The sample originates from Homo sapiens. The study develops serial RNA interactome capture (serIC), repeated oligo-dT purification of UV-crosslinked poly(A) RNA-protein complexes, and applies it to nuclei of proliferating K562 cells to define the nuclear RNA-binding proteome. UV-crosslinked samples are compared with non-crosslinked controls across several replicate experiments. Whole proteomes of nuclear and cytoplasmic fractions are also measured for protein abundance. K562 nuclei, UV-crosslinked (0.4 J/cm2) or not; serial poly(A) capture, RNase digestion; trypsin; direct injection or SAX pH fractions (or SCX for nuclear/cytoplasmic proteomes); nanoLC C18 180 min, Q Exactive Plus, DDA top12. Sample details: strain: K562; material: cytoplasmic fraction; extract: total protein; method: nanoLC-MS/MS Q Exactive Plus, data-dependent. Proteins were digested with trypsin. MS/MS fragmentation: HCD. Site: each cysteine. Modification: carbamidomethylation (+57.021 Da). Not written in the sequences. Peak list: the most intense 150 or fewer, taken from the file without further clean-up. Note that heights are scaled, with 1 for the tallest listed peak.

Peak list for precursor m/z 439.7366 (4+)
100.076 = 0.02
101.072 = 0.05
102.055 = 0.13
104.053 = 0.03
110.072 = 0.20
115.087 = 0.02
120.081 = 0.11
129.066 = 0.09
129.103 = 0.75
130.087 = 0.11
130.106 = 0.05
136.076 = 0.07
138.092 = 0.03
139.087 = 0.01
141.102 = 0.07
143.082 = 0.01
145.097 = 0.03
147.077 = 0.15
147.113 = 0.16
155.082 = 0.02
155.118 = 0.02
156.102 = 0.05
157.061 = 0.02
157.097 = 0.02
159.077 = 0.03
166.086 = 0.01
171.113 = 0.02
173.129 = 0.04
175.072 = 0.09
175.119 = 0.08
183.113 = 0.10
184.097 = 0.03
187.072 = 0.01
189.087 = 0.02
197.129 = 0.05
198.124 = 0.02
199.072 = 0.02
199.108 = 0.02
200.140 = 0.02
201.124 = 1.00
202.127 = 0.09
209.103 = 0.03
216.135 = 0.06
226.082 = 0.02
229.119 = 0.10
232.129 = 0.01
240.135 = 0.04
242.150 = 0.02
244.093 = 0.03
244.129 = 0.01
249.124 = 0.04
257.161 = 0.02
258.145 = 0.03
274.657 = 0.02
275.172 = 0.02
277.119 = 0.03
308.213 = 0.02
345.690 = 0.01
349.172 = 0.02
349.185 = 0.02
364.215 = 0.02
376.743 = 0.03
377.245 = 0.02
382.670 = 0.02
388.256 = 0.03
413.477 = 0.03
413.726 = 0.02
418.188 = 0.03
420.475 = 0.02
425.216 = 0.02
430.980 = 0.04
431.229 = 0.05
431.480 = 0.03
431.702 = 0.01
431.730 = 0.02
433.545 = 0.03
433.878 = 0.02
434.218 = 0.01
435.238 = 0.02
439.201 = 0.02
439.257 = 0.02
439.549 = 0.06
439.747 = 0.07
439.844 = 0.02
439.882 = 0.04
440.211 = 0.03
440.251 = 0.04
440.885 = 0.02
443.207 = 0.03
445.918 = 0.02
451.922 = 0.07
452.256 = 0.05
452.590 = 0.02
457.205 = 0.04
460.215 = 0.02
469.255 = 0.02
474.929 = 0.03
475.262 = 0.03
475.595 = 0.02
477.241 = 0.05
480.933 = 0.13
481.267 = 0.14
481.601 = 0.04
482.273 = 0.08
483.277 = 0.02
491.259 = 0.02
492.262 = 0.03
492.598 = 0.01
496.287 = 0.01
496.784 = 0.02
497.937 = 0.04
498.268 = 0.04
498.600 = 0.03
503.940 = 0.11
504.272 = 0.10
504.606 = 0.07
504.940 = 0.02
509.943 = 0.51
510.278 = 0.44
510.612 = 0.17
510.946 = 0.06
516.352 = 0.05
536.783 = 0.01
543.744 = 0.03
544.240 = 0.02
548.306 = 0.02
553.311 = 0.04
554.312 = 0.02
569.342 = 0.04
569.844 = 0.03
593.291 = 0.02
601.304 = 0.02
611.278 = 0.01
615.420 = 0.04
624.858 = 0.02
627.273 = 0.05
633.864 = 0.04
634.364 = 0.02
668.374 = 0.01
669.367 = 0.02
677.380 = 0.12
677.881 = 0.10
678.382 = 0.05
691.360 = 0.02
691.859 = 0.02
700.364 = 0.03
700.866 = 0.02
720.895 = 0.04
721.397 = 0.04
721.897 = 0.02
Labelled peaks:
101.072  imm. Q
102.055  imm. E
110.072  imm. H
129.103  y1-H2O
130.087  y1-NH3
130.106  y1-H2O M+1
138.092  y2^2
147.077  SS-CO internal
147.113  y1
157.061  SS-H2O internal
175.072  SS internal
201.124  a2
202.127  a2 M+1
229.119  b2
242.150  LQ internal
257.161  y2-H2O
258.145  y2-NH3
275.172  y2
308.213  y5^2
376.743  y6^2
377.245  y6^2 M+1
388.256  y3
435.238  p-H2O^4
451.922  y11^3
452.256  y11^3 M+1
452.590  y11^3 M+2
480.933  y12^3
481.267  y12^3 M+1
481.601  y12^3 M+2
496.287  y8-H2O^2
496.784  y8-NH3^2
509.943  y13^3
510.278  y13^3 M+1
510.612  y13^3 M+2
510.946  y13^3 M+3
516.352  y4
569.342  y9^2
569.844  y9^2 M+1
615.420  y5
624.858  y10-H2O^2
633.864  y10^2
634.364  y10^2 M+1
668.374  y11-H2O^2
677.380  y11^2
677.881  y11^2 M+1
678.382  y11^2 M+2
720.895  y12^2
721.397  y12^2 M+1
721.897  y12^2 M+2
Assignment: DLSSSEKQEHVKLQK, confident, 99%
PTMs: none; Calculated mass: 1754.9163 Da; Precursor mass error: +0.6 ppm; Explained intensity: 63%; Cleavages seen: 11 of 14; Stretches of unproven order: D1-L2, K7-E9